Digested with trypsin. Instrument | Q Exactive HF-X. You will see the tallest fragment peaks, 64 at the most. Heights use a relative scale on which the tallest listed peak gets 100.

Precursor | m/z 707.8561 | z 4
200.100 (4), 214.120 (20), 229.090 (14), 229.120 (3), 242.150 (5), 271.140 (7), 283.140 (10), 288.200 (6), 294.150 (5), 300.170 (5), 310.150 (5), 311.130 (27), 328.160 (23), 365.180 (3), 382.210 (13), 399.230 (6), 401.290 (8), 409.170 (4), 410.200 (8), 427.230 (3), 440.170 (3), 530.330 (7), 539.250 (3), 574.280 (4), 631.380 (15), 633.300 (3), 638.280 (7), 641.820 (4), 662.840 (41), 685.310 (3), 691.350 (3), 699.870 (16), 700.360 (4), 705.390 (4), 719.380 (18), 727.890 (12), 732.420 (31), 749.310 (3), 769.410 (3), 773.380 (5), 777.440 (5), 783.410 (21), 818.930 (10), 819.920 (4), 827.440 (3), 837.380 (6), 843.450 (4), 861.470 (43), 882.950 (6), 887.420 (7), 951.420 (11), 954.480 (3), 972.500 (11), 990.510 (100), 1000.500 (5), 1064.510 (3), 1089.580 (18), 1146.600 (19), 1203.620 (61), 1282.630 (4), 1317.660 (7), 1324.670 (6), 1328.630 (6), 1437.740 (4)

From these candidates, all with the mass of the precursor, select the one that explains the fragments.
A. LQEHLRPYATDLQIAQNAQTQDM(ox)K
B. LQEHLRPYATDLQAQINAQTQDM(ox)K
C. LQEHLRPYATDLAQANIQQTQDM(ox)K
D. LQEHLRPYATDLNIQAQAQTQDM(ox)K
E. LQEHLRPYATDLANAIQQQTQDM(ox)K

Candidate B. The matched b and y ions number 13 for A, 16 for B, 11 for C, 11 for D and 10 for E.

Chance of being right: 0.99
Peaks accounted for: b2 (242.15) | y2 (294.15) | y5-NH3²⁺ (311.13) | QAQ internal (328.16) | y3 (409.17) | AQIN internal (427.23) | y5 (638.28) | b11²⁺ (662.84) | b12²⁺ (719.38) | y6-NH3 (749.31) | y7-CH4SO (773.38) | b6 (777.44) | b13²⁺ (783.41) | b14²⁺ (818.93) | y7 (837.38) | b15²⁺ (882.95) | y16-H2O²⁺ (887.42) | y8 (951.42) | y9 (1064.51) | b20²⁺ (1146.60) | b11 (1324.67) | b12 (1437.74)